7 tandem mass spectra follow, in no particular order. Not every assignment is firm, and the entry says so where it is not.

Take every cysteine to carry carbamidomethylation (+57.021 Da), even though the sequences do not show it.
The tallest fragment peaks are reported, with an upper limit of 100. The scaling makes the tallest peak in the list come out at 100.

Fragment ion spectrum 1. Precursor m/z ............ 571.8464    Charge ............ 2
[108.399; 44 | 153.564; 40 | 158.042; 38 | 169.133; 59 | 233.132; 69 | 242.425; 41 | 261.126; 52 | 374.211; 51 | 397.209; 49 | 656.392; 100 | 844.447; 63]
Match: M(+15.99)LIIPAIDLK - toss-up
Explained peaks: 233.132 = a2; 261.126 = b2; 374.211 = b3; 397.209 = internal PAID; 656.392 = y6

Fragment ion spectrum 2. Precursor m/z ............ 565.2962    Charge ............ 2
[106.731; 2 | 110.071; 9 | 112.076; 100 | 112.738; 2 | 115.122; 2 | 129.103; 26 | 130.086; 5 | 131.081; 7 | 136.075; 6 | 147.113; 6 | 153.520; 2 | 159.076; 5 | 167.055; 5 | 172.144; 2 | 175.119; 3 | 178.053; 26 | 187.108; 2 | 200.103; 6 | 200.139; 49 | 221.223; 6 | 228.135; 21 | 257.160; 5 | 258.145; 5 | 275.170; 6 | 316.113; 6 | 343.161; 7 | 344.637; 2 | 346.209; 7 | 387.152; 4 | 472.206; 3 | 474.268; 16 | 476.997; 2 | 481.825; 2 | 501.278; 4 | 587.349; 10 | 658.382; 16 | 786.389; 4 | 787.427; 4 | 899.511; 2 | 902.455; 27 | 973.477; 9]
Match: K(+27.99)ADEALGAAQK - very likely
Formula: C47H80N14O18; Precursor error: +0.3 ppm; Matched intensity: 55%
Explained peaks: 129.103 = a1; 130.086 = y1-NH3; 147.113 = y1; 200.103 = internal AQ; 200.139 = a2; 228.135 = b2; 257.160 = y2-H2O; 258.145 = y2-NH3; 275.170 = y2; 316.113 = internal ADE; 343.161 = b3; 346.209 = y3; 387.152 = internal ADEA; 472.206 = b4; 474.268 = y5; 587.349 = y6; 658.382 = y7; 787.427 = y8; 902.455 = y9; 973.477 = y10

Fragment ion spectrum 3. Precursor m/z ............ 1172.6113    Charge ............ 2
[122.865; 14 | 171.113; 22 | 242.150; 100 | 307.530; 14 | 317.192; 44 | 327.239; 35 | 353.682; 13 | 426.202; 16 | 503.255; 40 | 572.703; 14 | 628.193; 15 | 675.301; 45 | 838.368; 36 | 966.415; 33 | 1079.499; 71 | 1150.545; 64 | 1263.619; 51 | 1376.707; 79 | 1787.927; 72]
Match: LGAVSEPNTVLLALQYGDADAAR - very likely
Formula: C102H166N28O35; Precursor error: +0.4 ppm; Matched intensity: 84%
Explained peaks: 171.113 = b2; 242.150 = b3; 317.192 = y3; 503.255 = y5; 675.301 = y7; 838.368 = y8; 966.415 = y9; 1079.499 = y10; 1150.545 = y11; 1263.619 = y12; 1376.707 = y13; 1787.927 = y17

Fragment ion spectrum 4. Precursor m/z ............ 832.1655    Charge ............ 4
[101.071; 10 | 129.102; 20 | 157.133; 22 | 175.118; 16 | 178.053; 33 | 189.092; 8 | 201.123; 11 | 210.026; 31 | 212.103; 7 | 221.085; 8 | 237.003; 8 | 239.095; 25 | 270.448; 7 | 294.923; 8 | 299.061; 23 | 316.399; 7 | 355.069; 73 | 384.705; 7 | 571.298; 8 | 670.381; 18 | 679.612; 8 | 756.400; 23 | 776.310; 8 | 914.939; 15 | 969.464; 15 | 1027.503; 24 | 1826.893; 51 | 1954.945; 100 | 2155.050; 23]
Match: ALEKEVQDEGATVQSSEDRAPNTLTTHLER as its M+1 isotope - very likely
Formula: C137H226N42O54; Matched intensity: 53%; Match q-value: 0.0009
Explained peaks: 101.071 = immonium Q; 157.133 = a2; 175.118 = y1; 201.123 = internal TV; 212.103 = internal PN; 571.298 = b5; 670.381 = b6; 756.400 = y6; 969.464 = y17-NH3(2+); 1027.503 = y18(2+); 1826.893 = y16; 1954.945 = y17; 2155.050 = y19

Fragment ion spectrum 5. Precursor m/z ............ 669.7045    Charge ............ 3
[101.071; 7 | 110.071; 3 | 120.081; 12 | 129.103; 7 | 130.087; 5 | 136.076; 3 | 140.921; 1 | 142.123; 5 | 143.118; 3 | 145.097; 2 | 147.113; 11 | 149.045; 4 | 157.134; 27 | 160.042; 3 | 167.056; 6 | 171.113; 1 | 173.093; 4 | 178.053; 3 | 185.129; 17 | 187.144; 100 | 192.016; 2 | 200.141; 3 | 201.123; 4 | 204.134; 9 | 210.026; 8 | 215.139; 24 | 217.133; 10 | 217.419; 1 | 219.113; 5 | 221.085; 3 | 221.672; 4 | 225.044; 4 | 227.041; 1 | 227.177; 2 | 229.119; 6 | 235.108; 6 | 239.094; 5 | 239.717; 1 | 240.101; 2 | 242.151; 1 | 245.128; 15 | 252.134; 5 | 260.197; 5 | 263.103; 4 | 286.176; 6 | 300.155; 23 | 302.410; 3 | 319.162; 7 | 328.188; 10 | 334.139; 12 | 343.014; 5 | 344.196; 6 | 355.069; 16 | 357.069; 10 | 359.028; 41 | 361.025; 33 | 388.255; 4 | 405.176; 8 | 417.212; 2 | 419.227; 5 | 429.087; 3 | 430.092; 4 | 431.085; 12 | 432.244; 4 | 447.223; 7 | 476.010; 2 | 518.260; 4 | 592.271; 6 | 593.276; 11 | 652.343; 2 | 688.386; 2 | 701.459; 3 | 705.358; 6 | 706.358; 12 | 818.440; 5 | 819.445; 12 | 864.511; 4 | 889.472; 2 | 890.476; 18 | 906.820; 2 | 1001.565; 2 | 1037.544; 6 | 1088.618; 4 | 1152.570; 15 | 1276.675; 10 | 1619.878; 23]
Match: TIATPFVSTSHYSLLGALK as its M+1 isotope - near certain
Formula: C93H148N22O27; Matched intensity: 33%; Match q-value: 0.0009
Explained peaks: 110.071 = immonium H; 120.081 = immonium F; 129.103 = y1-H2O; 130.087 = y1-NH3; 136.076 = immonium Y; 147.113 = y1; 187.144 = a2; 215.139 = b2; 242.151 = internal LGA; 260.197 = y2; 286.176 = b3; 344.196 = internal PFV; 388.255 = y4; 417.212 = internal ATPF; 688.386 = y13(2+); 701.459 = y7; 864.511 = y8; 1001.565 = y9; 1088.618 = y10; 1276.675 = y12; 1619.878 = y15

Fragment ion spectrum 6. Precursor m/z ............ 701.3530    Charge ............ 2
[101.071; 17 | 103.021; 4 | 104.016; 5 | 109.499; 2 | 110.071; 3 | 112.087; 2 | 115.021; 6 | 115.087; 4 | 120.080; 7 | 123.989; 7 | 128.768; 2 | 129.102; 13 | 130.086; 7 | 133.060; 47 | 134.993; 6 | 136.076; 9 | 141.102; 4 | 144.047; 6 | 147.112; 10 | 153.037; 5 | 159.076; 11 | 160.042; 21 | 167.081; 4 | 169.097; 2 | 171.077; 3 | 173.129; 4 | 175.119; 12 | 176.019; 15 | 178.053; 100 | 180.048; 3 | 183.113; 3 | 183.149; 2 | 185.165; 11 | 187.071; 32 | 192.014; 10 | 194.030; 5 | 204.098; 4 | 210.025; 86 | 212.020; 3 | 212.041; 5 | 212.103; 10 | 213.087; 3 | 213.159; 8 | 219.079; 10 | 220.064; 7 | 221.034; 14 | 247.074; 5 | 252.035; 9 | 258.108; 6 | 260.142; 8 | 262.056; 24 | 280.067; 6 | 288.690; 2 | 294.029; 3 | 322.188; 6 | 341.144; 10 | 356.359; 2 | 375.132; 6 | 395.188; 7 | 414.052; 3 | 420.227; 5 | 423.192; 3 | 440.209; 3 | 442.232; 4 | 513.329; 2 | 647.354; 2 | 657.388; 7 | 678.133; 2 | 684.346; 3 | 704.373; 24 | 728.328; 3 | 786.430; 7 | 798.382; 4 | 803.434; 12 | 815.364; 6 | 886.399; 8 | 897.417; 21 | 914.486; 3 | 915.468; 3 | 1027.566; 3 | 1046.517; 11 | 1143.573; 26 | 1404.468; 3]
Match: DAAPNEVGNLCLK as its M+1 isotope - very likely
Formula: C58H97N17O21S; Matched intensity: 21%; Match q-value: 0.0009
Explained peaks: 129.102 = y1-H2O; 130.086 = y1-NH3; 147.112 = y1; 159.076 = a2; 187.071 = b2; 258.108 = b3; 420.227 = y3; 647.354 = y5; 704.373 = y6; 786.430 = y7-NH3; 803.434 = y7; 914.486 = y8-H2O; 915.468 = y8-NH3; 1046.517 = y9; 1143.573 = y10

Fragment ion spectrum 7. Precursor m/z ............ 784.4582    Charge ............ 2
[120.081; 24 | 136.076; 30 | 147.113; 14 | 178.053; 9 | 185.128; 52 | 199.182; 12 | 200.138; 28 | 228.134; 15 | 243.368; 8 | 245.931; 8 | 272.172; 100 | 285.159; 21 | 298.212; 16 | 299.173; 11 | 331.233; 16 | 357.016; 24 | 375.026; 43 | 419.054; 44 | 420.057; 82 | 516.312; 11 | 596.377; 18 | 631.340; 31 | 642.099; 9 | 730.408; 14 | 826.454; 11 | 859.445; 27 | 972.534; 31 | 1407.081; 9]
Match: LAIANLLEVN(+0.98)GQALK - near certain
Formula: C70H122N18O22; Precursor error: +2.4 ppm; Matched intensity: 33%; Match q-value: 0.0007
Explained peaks: 147.113 = y1; 185.128 = b2; 298.212 = b3; 299.173 = internal IAN; 331.233 = y3; 516.312 = y5; 596.377 = b6; 631.340 = y6; 730.408 = y7; 859.445 = y8; 972.534 = y9

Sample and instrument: Proteins were subjected to digestion with trypsin. Instrument of acquisition: Orbitrap Fusion. Processing: isotope clusters collapsed and converted to charge 1; other peaks left as measured.